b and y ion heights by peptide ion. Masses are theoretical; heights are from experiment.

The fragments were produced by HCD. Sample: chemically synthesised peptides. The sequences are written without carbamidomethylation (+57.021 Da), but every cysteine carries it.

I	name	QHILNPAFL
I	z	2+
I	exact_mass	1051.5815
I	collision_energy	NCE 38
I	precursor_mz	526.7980
       m/z  Intensity      label
   132.102        222         y1
   266.125        267         b2
   279.170        493         y2
   303.672        128       b5++
   379.209        357         b3
   447.260         49         y4
   492.293        130         b4
   606.336        999         b5
   774.426        143         b7

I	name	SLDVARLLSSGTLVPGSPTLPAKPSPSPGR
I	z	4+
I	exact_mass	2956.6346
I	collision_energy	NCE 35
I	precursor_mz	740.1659
       m/z  Intensity      label
   175.119         24         y1
   201.123        103         b2
   257.143         16       y5++
   316.150         92         b3
   329.193         33         y3
   349.185         45       y7++
   378.224          5       b7++
   413.233         27       y8++
   415.219         27         b4
   416.225         10         y4
   434.766          8       b8++
   435.582         13     y13+++
   448.751          6       y9++
   478.282         10       b9++
   486.256          9         b5
   497.277        107      y10++
   513.278         82         y5
   515.951        182     y16+++
   521.798          7      b10++
   548.974         15     y17+++
   550.309         13      b11++
   553.819         34      y11++
   600.310         25         y6
   600.833         55      b12++
   604.343         17      y12++
   639.358         11     y20+++
   642.357         33         b6
   652.870        232      y13++
   657.375         13      b13++
   696.386         82      y14++
   697.363        332         y7
   724.896         92      y15++
   755.435         38      b15++
   755.441         38         b7
   773.423        999      y16++
   822.957         69      y17++
   825.458         32         y8
   868.525        110         b8
   896.495         19         y9
   955.557         34         b9
   957.541          6     y29+++
   993.548        368        y10
  1042.589         13        b10
  1099.611         36        b11
  1106.632         19        y11
  1200.658        117        b12
  1207.679         15        y12
  1304.732         28        y13
  1313.742         98        b13
  1412.811         66        b14
  1448.786          7        y15
  1545.838          7        y16

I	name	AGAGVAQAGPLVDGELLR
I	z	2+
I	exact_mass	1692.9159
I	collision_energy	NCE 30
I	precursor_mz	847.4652
       m/z  Intensity      label
   129.066         29         b2
   175.119        120         y1
   200.103        125         b3
   257.124        284         b4
   288.203         48         y2
   356.193        289         b5
   401.287         55         y3
   427.230        216         b6
   506.295         32       y9++
   534.806         32      y10++
   555.289        155         b7
   587.351        382         y5
   626.326        135         b8
   669.872         28      y13++
   683.347         51         b9
   702.378        258         y6
   783.436         40      y16++
   801.446         94         y7
   914.531         31         y8
  1011.583        482         y9
  1068.605        999        y10
  1139.642        694        y11
  1267.700        334        y12
  1338.738        575        y13

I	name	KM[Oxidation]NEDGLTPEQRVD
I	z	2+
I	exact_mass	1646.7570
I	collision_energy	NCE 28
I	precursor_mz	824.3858
       m/z  Intensity      label
   233.113         34         y2
   276.138        115         b2
   389.214         63         y3
   517.273        310         y4
   634.250        290         b5
   708.333        132      b12++
   743.368        999         y6
   757.867        286      b13++
   760.338        106      y13++
   804.356        181         b7
   844.416        396         y7
   905.403        278         b8
  1014.521        536         y9
  1129.548        226        y10
  1131.499         88        b10
  1258.591         51        y11
  1372.634        125        y12

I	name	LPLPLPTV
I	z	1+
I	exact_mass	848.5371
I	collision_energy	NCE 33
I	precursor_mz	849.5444
       m/z  Intensity      label
   211.144        403         b2
   219.134         55         y2
   316.187        999         y3
   324.228        210         b3
   421.281        333         b4
   429.271         56         y4
   526.324        235         y5
   534.365        172         b5
   639.408         35         y6
   732.465          8         b7
   736.460         40         y7

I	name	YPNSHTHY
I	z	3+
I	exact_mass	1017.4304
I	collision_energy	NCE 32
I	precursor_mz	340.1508
       m/z  Intensity      label
   182.081        255         y1
   261.123         29         b2
   279.127         53       y4++
   319.140        999         y2
   322.643         83       y5++
   379.664         72       y6++
   419.186         66       b7++
   420.188        422         y3
   428.191        130       y7++
   557.247        144         y4
   644.279        218         y5
   758.322        336         y6

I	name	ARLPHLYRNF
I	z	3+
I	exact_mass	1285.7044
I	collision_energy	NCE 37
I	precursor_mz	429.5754
       m/z  Intensity      label
   166.086         82         y1
   228.146        559         b2
   280.129         74         y2
   288.174        459       b5++
   341.230        976         b3
   344.716         80       b6++
   356.692         13       y5++
   425.222         64       y6++
   426.248         27       b7++
   436.230        151         y3
   438.282        520         b4
   473.748         34       y7++
   504.299         17       b8++
   561.320         21       b9++
   575.341        601         b5
   599.294        999         y4
   688.425         41         b6
   712.378        954         y5
   849.437        129         y6
   851.489         13         b7
   946.489         21         y7